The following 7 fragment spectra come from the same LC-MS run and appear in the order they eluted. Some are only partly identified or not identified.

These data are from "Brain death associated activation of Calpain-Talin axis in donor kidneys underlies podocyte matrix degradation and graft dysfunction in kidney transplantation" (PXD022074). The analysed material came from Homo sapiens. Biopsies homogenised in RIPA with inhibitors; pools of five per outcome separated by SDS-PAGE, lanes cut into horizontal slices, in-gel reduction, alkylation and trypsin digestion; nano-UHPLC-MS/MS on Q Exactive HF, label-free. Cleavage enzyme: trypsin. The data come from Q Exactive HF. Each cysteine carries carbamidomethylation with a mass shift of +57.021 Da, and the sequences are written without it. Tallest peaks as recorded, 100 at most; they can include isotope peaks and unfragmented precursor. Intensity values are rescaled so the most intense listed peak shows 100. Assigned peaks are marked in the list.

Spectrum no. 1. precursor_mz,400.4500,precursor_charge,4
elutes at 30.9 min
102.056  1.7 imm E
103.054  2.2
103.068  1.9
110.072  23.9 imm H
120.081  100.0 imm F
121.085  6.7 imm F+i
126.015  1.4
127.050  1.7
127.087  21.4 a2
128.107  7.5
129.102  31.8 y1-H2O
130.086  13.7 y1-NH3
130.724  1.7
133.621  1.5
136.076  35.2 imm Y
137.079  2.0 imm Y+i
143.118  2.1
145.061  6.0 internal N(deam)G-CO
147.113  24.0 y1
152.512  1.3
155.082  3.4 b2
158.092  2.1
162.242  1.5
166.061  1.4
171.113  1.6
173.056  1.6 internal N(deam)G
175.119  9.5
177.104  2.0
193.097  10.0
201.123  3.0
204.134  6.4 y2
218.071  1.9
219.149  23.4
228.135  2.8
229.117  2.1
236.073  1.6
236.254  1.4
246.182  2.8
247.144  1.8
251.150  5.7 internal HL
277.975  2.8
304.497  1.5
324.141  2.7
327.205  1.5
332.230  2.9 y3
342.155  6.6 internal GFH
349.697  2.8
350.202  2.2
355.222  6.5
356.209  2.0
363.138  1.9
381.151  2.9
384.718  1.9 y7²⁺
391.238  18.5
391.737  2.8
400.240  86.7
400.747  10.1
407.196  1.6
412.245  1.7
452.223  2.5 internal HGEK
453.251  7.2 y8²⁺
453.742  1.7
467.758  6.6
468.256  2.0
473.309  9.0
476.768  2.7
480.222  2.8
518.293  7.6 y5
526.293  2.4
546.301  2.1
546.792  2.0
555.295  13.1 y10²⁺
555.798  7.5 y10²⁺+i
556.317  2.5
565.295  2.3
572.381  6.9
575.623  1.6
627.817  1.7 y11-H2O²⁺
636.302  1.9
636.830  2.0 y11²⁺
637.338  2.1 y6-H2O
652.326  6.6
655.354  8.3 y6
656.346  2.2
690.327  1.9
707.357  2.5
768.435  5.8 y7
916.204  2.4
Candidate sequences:
1) GPN(deam)GYGFHLHGEKGK, probability 0.80
2) GPNGYGFHLHGEKGK with an M+1 precursor, probability 0.10
From protein: Na(+)/H(+) exchange regulatory cofactor NHE-RF1 (NHERF1, O14745)

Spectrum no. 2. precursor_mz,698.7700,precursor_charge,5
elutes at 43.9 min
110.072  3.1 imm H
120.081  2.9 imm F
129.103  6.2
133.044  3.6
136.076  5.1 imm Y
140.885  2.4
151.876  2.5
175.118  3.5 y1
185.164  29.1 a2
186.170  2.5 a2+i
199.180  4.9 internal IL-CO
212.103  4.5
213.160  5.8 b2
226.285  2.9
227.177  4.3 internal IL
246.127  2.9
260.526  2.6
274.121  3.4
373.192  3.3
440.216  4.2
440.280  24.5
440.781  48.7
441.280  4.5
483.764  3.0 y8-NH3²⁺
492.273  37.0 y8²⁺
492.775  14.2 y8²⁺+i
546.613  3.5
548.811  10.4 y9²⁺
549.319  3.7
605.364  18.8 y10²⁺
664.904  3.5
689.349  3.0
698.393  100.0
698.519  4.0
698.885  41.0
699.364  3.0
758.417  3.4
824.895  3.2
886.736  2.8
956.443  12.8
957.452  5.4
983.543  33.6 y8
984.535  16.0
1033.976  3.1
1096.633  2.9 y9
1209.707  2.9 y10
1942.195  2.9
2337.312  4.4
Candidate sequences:
1) VLNSYWVGEDSTYKFFEVILIDPFHKAIR with an M+3 precursor, probability 0.45
2) VLN(deam)SYWVGEDSTYKFFEVILIDPFHKAIR with an M+2 precursor, probability 0.10
3) something else, probability 0.45

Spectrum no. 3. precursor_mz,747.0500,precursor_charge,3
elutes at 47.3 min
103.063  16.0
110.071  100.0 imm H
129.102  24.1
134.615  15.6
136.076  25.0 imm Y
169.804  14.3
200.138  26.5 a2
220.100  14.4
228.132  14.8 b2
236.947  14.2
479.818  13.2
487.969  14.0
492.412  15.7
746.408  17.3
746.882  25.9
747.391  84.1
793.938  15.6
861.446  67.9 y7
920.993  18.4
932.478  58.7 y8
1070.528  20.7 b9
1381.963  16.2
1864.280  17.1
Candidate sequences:
1) NLDGQKEWVHVAPLPDTYR with an M+1 precursor, probability 0.60
2) something else, probability 0.40

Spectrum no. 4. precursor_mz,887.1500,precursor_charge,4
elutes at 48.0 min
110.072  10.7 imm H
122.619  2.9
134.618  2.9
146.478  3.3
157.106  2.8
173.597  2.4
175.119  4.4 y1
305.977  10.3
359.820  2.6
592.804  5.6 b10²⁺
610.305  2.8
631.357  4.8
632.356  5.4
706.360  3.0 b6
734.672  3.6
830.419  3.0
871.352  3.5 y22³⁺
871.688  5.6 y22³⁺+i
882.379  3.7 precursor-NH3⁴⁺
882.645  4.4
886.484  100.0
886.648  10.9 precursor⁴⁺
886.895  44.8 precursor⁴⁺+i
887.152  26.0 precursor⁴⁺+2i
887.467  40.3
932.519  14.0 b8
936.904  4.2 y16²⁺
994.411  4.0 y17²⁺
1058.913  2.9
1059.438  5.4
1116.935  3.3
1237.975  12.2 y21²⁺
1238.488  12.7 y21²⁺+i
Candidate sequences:
1) VTSFRDLIHDQDEDEEEEEGQRFYAGGSER with an M+2 precursor, probability 0.60
2) something else, probability 0.40

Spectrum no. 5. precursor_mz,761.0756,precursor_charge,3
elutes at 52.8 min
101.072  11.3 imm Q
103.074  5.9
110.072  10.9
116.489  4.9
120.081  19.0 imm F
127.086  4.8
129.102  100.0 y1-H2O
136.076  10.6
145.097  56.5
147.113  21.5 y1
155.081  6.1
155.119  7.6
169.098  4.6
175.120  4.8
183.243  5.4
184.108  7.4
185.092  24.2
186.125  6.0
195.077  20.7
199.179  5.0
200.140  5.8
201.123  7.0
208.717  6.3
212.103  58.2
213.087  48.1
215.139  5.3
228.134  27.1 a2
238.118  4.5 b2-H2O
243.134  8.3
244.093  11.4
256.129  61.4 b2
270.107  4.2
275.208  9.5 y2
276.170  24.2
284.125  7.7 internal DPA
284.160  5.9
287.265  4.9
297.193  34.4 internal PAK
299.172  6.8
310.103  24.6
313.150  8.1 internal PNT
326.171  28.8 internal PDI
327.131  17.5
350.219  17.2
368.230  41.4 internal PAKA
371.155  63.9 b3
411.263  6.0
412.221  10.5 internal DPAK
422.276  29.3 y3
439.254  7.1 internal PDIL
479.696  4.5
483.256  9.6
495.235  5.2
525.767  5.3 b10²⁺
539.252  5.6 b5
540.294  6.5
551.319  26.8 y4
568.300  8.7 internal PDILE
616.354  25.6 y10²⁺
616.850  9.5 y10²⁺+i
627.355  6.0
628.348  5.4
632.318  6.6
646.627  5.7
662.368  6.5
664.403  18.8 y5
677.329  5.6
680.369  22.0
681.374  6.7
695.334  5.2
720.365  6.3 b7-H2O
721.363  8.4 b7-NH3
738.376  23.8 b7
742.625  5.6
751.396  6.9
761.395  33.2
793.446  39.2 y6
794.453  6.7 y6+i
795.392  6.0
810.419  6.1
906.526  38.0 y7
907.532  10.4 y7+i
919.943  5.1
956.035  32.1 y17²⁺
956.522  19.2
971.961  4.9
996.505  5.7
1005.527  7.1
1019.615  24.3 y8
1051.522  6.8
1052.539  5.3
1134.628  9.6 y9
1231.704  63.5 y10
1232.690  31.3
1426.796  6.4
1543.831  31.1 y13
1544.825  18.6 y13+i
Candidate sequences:
1) (+26)-TQDPAKAPNTPDILEIEFKK, probability 0.90
Explained intensity: 56%; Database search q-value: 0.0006; From protein: Argininosuccinate synthase (ASS1, P00966)

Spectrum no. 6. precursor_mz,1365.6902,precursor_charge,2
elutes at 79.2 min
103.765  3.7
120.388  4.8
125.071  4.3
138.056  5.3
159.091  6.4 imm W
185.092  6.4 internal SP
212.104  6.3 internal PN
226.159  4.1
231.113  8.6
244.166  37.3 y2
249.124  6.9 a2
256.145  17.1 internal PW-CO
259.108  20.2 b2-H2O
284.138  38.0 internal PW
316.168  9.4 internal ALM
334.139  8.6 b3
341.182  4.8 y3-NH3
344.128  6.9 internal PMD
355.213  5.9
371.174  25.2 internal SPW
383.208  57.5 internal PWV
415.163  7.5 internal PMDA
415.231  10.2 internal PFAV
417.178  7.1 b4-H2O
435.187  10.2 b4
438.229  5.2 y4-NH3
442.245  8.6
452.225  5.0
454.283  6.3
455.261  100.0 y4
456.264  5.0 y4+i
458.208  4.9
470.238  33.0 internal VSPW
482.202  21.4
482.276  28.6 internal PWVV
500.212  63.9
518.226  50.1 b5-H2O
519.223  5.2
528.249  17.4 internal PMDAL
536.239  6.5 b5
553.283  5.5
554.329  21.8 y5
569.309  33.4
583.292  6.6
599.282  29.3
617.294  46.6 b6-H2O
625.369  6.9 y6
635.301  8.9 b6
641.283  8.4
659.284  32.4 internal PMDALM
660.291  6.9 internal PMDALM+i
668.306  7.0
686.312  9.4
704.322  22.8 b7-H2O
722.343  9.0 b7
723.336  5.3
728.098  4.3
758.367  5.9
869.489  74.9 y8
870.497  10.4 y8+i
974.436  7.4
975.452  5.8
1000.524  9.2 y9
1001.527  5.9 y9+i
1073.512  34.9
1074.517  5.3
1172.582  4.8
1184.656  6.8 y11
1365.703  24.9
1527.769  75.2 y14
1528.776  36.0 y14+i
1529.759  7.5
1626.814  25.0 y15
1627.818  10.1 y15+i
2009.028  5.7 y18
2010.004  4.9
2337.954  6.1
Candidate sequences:
1) (ac)-SFGTTVSPWVVPMDALMPFAVPNPK, probability 0.90
Explained intensity: 72%; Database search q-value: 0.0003; From protein: Fumarylacetoacetase (FAH, P16930)

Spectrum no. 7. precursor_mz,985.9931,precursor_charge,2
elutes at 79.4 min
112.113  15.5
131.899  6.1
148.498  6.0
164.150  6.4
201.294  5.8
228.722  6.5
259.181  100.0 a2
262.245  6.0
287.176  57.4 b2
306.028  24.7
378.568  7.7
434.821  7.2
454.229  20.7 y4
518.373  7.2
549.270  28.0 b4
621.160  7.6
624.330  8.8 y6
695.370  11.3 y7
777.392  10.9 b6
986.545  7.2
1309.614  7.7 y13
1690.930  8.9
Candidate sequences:
1) (+26)-FLFDLDVDDGLAAVGYSK, probability 0.40
2) something else, probability 0.60